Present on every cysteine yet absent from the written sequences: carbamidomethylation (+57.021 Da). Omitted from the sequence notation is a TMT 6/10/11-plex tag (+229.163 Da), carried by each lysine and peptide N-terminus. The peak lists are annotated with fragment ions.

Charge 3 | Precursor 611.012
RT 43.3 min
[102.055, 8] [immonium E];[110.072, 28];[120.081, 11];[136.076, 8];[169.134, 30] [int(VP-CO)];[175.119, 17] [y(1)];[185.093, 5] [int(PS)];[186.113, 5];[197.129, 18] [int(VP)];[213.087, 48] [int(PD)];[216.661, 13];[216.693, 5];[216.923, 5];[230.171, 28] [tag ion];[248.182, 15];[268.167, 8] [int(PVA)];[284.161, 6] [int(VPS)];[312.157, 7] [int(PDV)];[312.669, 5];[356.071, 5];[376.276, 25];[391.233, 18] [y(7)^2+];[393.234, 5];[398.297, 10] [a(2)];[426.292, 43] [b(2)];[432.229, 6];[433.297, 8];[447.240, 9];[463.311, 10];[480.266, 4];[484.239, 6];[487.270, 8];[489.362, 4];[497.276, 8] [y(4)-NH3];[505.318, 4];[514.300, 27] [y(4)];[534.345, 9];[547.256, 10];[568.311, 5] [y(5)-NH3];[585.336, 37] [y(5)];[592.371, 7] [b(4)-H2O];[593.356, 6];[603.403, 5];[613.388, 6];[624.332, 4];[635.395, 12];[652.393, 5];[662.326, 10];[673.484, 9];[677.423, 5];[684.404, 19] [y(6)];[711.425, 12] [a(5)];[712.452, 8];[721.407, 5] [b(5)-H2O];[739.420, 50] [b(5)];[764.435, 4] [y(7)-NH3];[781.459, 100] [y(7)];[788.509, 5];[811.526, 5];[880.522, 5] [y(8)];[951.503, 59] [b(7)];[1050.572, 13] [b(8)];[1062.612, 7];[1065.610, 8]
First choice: PVPSEPDVPVAPLER (0.99)
Molecular formula: C80[13C]4H136N19[15N]O25; Matched intensity: 66%; Bond coverage: 8 of 14; From protein: Nidogen-2 (Nid2, B5DFC9); Protein positions: 445-459; Species: Rattus norvegicus; Measured neutral mass: 1830.014 Da; Order not shown by the fragments: P1-V2, P3-E5, P6-D7, P12-E14

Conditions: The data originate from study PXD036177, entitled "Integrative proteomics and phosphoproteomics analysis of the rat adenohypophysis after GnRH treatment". Source organism: Rattus norvegicus. The peptides come from proteins digested with trypsin. Instrument: Q Exactive HF (fragmentation by HCD).